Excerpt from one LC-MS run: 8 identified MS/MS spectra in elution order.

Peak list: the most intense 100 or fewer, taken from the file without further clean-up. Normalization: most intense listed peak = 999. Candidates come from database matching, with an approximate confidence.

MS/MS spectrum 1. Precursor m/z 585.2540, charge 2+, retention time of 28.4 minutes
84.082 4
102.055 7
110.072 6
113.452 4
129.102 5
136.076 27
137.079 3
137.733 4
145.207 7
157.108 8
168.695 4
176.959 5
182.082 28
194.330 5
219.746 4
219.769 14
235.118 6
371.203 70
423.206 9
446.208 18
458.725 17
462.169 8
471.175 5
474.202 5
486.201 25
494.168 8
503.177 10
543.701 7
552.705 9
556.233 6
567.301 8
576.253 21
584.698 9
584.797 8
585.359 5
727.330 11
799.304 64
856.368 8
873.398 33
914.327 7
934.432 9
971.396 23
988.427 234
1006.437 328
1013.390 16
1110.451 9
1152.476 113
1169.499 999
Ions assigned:
| m/z | ion |
|---|---|
| 102.055 | Imm-E |
| 136.076 | Imm-Y |
| 137.079 | Imm-Y iso1 |
| 182.082 | y(1) |
| 371.203 | b(3) |
| 486.201 | b(9)-17(2+) |
| 567.301 | b(5)-17 |
| 576.253 | parent-18(2+) |
| 727.330 | b(7)-17 |
| 799.304 | y(7) |
| 856.368 | b(8)-17 |
| 873.398 | b(8) |
| 914.327 | y(8) |
| 971.396 | b(9)-17 |
| 988.427 | b(9) |
| 1013.390 | y(9) |
| 1169.499 | parent |
What it could be:
1. RVDGRGCEDY (90%)
Modified residues: none
Molecular formula: C46H72N16O18S
Calculated monoisotopic mass: 1168.4931 Da
Bonds covered: 5 of 9
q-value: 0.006
Species: Homo sapiens
Residues whose order the peaks leave open: G4-E8

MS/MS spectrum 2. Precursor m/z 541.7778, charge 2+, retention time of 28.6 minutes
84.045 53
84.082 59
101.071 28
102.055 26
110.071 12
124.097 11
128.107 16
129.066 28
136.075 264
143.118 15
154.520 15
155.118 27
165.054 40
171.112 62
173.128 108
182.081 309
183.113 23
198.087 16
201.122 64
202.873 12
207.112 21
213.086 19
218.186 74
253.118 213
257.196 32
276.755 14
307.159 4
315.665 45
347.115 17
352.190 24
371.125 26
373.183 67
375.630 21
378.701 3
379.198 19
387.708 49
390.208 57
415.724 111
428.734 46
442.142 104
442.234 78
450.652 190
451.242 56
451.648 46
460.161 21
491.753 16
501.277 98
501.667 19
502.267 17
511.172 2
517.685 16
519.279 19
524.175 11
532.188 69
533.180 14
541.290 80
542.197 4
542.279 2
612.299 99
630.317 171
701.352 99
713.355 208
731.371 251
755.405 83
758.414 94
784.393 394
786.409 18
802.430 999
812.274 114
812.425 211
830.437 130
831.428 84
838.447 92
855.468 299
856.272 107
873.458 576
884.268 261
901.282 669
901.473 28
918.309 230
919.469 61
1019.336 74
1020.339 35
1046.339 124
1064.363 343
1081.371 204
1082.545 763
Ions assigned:
| m/z | ion |
|---|---|
| 84.045 | Imm-E-18 |
| 84.082 | Imm-K-17 |
| 102.055 | Imm-E |
| 136.075 | Imm-Y |
| 182.081 | y(1) |
| 253.118 | y(2) |
| 315.665 | b(5)(2+) |
| 352.190 | y(3) |
| 373.183 | b(3) |
| 415.724 | b(7)(2+) |
| 442.234 | b(8)-18(2+) |
| 451.242 | b(8)(2+) |
| 501.277 | b(4) |
| 612.299 | b(5)-18 |
| 630.317 | b(5) |
| 713.355 | b(6)-18 |
| 731.371 | b(6) |
| 812.425 | b(7)-18 |
| 830.437 | b(7) |
| 901.473 | b(8) |
| 1082.545 | parent |
What it could be:
1. RSEKETVAY (99%)
Modified residues: none
Molecular formula: C46H75N13O17
Calculated monoisotopic mass: 1081.5404 Da
Bonds covered: 6 of 8
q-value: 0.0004
Species: Homo sapiens
Residues whose order the peaks leave open: R1-E3

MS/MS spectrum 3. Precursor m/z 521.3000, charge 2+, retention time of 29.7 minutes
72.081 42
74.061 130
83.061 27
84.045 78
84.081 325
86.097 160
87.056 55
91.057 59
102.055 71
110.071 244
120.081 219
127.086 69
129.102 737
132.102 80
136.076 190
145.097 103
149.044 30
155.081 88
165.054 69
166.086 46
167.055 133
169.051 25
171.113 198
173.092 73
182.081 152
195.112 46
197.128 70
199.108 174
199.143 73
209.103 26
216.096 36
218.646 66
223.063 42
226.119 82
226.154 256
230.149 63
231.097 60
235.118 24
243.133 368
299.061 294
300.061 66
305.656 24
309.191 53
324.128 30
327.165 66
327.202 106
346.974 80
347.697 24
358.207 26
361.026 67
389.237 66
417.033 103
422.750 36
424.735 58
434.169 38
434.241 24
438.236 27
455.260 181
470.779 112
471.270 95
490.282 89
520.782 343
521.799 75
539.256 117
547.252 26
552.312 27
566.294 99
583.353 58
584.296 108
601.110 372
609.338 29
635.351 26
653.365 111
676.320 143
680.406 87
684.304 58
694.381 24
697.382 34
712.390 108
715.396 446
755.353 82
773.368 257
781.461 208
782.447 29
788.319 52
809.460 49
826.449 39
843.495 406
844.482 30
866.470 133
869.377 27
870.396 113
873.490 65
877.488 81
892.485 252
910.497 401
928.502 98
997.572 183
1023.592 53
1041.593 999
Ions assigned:
| m/z | ion |
|---|---|
| 74.061 | a(1) |
| 84.045 | Imm-E-18 |
| 84.081 | Imm-K-17 |
| 86.097 | Imm-L/I |
| 102.055 | Imm-E |
| 132.102 | y(1) |
| 171.113 | a(2) |
| 199.108 | b(2) |
| 243.133 | y(2)-18 |
| 309.191 | b(3)-18 |
| 327.165 | internal PQT |
| 327.202 | b(3) |
| 358.207 | y(6)(2+) |
| 389.237 | y(3) |
| 455.260 | internal KPQT |
| 470.779 | y(8)(2+) |
| 490.282 | y(4) |
| 552.312 | b(5) |
| 635.351 | b(6)-18 |
| 653.365 | b(6) |
| 680.406 | internal PKPQTK |
| 697.382 | y(6)-18 |
| 715.396 | y(6) |
| 781.461 | b(7) |
| 843.495 | y(7) |
| 892.485 | b(8)-18 |
| 910.497 | b(8) |
| 1041.593 | parent |
What it could be:
1. TPKPQTKEL (99%)
Modified residues: none
Molecular formula: C46H80N12O15
Calculated monoisotopic mass: 1040.5866 Da
Bonds covered: 7 of 8
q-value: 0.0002
Species: Homo sapiens
Residues whose order the peaks leave open: P4-Q5

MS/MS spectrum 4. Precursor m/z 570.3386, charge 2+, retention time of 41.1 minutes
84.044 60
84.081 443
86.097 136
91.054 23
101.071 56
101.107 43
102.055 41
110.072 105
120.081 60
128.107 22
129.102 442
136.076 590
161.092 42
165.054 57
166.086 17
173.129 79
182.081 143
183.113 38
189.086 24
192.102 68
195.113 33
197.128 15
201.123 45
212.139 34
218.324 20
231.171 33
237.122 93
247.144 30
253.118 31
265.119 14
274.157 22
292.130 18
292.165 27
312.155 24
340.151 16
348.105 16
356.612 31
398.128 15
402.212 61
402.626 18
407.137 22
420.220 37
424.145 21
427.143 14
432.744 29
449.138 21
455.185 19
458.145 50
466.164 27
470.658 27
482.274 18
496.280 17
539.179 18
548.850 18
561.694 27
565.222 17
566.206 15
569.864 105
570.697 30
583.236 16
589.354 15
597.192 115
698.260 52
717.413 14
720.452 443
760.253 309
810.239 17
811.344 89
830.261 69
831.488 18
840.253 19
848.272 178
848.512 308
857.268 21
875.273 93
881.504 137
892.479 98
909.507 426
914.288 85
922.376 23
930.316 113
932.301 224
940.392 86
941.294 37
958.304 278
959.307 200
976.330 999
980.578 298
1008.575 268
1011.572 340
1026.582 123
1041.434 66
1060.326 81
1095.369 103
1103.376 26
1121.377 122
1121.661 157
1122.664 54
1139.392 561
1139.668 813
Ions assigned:
| m/z | ion |
|---|---|
| 84.044 | Imm-Q-17 |
| 84.081 | Imm-K-17 |
| 86.097 | Imm-L/I |
| 101.071 | Imm-Q |
| 101.107 | a(1) |
| 110.072 | Imm-H |
| 136.076 | Imm-Y |
| 231.171 | y(2) |
| 274.157 | b(2)-18 |
| 292.165 | b(2) |
| 402.212 | b(3)-18 |
| 420.220 | b(3) |
| 496.280 | b(8)-17(2+) |
| 589.354 | internal PRVHV |
| 720.452 | y(6) |
| 831.488 | y(7)-17 |
| 848.512 | y(7) |
| 892.479 | b(7)-17 |
| 909.507 | b(7) |
| 980.578 | a(8) |
| 1008.575 | b(8) |
| 1011.572 | y(8) |
| 1139.668 | parent |
What it could be:
1. KYQPRVHVI (99%)
Modified residues: none
Molecular formula: C53H86N16O12
Calculated monoisotopic mass: 1138.6611 Da
Bonds covered: 5 of 8
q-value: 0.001
Residues whose order the peaks leave open: P4-H7

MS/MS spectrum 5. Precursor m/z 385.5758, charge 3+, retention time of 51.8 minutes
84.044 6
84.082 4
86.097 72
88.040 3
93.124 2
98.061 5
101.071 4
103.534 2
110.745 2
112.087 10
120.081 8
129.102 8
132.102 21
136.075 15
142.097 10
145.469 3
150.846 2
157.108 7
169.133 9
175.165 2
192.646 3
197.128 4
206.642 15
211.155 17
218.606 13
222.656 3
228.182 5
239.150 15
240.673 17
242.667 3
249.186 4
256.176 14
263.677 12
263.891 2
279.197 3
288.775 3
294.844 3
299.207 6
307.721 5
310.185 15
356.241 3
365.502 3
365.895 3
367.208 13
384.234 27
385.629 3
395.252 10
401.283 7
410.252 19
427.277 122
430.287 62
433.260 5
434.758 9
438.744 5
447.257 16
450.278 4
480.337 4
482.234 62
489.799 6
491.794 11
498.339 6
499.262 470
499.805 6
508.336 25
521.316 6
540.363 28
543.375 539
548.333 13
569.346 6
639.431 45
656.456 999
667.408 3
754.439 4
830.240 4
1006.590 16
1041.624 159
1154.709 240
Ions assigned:
| m/z | ion |
|---|---|
| 84.044 | Imm-Q-17 |
| 86.097 | Imm-L/I |
| 88.040 | Imm-D |
| 101.071 | Imm-Q |
| 112.087 | Imm-R-17 |
| 120.081 | b(2)-17(2+) |
| 132.102 | y(1) |
| 228.182 | a(2) |
| 239.150 | b(2)-17 |
| 256.176 | b(2) |
| 279.197 | y(4)(2+) |
| 356.241 | a(3) |
| 367.208 | b(3)-17 |
| 401.283 | y(3) |
| 447.257 | b(7)-17(2+) |
| 450.278 | y(7)(2+) |
| 482.234 | b(4)-17 |
| 499.262 | b(4) |
| 499.805 | y(8)(2+) |
| 540.363 | y(4)-17 |
| 639.431 | y(5)-17 |
| 656.456 | y(5) |
| 754.439 | b(6) |
| 1006.590 | b(8)-17 |
| 1154.709 | parent |
What it could be:
1. RVQDVRRLL (90%)
Modified residues: none
Molecular formula: C49H91N19O13
Calculated monoisotopic mass: 1153.7044 Da
Bonds covered: 6 of 8
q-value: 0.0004
Species: Homo sapiens
Residues whose order the peaks leave open: Q3-D4, R7-L8

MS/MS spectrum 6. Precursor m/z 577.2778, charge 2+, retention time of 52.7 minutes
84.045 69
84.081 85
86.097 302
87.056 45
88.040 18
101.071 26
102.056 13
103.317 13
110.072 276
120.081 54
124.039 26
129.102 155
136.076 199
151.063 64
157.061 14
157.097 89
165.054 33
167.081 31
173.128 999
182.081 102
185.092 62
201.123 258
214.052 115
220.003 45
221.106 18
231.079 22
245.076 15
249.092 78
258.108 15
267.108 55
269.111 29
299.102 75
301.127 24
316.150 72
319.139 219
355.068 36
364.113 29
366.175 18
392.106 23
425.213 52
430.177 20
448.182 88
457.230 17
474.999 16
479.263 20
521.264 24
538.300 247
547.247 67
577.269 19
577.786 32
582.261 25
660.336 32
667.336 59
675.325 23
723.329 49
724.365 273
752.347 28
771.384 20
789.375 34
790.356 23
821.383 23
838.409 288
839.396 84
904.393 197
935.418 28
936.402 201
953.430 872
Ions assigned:
| m/z | ion |
|---|---|
| 84.045 | Imm-E-18 |
| 86.097 | Imm-L/I |
| 87.056 | Imm-N |
| 88.040 | Imm-D |
| 102.056 | Imm-E |
| 136.076 | Imm-Y |
| 173.128 | a(2) |
| 182.081 | y(1) |
| 201.123 | b(2) |
| 269.111 | y(2) |
| 316.150 | b(3) |
| 425.213 | y(3) |
| 521.264 | y(4)-17 |
| 538.300 | y(4) |
| 667.336 | y(5) |
| 724.365 | y(6) |
| 821.383 | y(7)-17 |
| 838.409 | y(7) |
| 935.418 | y(8)-18 |
| 936.402 | y(8)-17 |
| 953.430 | y(8) |
What it could be:
1. SLDNGELRSY (99%)
Modified residues: none
Molecular formula: C48H76N14O19
Calculated monoisotopic mass: 1152.5411 Da
Bonds covered: 8 of 9
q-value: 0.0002
Species: Homo sapiens
Residues whose order the peaks leave open: S1-L2
Probable second peptide in the scan: TM(ox)DELVEHY, charge 2, m/z 576.75; its peaks: b(2) 249.092, y(2) 319.139, y(3) 448.182, y(4) 547.247, y(5) 660.336, y(6) 789.375

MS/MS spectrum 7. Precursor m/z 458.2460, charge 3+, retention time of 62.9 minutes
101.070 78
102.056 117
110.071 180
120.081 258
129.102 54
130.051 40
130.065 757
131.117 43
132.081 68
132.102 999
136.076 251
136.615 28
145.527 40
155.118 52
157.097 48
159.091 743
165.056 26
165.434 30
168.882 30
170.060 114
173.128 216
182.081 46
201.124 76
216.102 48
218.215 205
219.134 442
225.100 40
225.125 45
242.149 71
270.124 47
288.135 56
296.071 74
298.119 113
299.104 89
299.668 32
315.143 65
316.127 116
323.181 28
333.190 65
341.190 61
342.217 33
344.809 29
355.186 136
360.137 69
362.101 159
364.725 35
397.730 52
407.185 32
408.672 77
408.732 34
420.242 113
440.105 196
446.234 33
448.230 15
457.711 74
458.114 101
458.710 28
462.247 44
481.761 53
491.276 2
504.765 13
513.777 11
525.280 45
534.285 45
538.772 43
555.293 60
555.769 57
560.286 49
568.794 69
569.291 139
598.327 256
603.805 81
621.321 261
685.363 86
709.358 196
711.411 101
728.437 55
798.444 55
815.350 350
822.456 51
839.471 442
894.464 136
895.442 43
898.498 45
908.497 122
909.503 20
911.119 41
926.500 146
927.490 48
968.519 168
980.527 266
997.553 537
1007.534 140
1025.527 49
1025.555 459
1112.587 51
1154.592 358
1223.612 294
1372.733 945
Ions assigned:
| m/z | ion |
|---|---|
| 101.070 | Imm-Q |
| 102.056 | Imm-E |
| 132.102 | y(1) |
| 157.097 | a(2) |
| 159.091 | Imm-W |
| 201.124 | y(2)-18 |
| 219.134 | y(2) |
| 299.668 | b(5)(2+) |
| 323.181 | b(3)-18 |
| 341.190 | b(3) |
| 420.242 | b(7)(2+) |
| 504.765 | b(8)-17(2+) |
| 568.794 | b(9)-18(2+) |
| 569.291 | b(9)-17(2+) |
| 598.327 | b(5) |
| 621.321 | b(10)(2+) |
| 711.411 | b(6) |
| 822.456 | b(7)-17 |
| 839.471 | b(7) |
| 997.553 | a(8) |
| 1007.534 | b(8)-18 |
| 1025.555 | b(8) |
| 1154.592 | b(9) |
| 1223.612 | b(10)-18 |
What it could be:
1. SPRKEIQWESL (99%)
Modified residues: none
Molecular formula: C61H97N17O19
Calculated monoisotopic mass: 1371.7147 Da
Bonds covered: 7 of 10
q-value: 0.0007
Species: Homo sapiens
Residues whose order the peaks leave open: S1-R3, K4-E5

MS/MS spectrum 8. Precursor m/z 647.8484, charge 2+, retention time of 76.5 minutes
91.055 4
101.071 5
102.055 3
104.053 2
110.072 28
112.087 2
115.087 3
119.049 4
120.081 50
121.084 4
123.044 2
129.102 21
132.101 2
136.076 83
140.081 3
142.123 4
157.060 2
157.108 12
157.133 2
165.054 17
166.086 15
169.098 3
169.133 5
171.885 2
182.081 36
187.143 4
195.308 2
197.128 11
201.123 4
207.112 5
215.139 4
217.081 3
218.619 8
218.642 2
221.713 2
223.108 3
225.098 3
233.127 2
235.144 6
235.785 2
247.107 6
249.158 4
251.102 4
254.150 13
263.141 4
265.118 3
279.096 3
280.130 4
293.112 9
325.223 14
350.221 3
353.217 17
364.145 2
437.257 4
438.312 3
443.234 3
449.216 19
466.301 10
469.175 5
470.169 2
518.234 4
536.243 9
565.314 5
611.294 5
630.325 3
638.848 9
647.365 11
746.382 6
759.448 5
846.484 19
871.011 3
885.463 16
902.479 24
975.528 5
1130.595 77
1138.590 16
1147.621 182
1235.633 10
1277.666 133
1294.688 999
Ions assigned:
| m/z | ion |
|---|---|
| 102.055 | Imm-E |
| 112.087 | Imm-R-17 |
| 120.081 | Imm-F |
| 121.084 | Imm-F iso1 |
| 136.076 | Imm-Y |
| 166.086 | y(1) |
| 280.130 | y(2) |
| 443.234 | b(7)-17(2+) |
| 449.216 | b(3) |
| 518.234 | b(4)-18 |
| 536.243 | b(4) |
| 565.314 | b(9)(2+) |
| 638.848 | parent-18(2+) |
| 746.382 | b(6) |
| 759.448 | y(6) |
| 846.484 | y(7) |
| 885.463 | b(7)-17 |
| 902.479 | b(7) |
| 975.528 | y(8) |
| 1138.590 | y(9) |
| 1294.688 | parent |
What it could be:
1. RYESPLRINF (90%)
Modified residues: none
Molecular formula: C59H91N17O16
Calculated monoisotopic mass: 1293.6830 Da
Bonds covered: 8 of 9
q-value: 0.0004
Species: Homo sapiens
Residues whose order the peaks leave open: P5-L6

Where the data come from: Sample source (organism): Homo sapiens. Recorded for this sample: extract: MHC class I immunoprecipitated peptides. Protease: none. MS used: orbitrap.